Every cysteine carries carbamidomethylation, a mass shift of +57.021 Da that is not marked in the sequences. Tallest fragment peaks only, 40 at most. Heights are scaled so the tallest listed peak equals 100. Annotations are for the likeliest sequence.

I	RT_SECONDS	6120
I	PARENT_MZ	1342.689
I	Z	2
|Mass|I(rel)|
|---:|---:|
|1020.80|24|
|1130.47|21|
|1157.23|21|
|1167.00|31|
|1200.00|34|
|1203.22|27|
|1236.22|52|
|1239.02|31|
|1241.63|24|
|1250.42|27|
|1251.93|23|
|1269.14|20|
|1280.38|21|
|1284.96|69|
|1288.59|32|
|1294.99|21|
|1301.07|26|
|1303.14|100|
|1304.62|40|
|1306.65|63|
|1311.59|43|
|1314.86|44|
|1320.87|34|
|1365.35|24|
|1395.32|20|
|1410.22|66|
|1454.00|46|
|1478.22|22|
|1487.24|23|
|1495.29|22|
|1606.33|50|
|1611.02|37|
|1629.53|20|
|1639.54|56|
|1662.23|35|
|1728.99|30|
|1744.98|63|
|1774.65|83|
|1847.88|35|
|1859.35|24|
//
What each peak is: -
Candidate: unassigned

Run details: Peptides were generated by digestion with trypsin. Spectra were acquired by CID fragmentation. Fragment masses are of low resolution, good to about 0.5 m/z.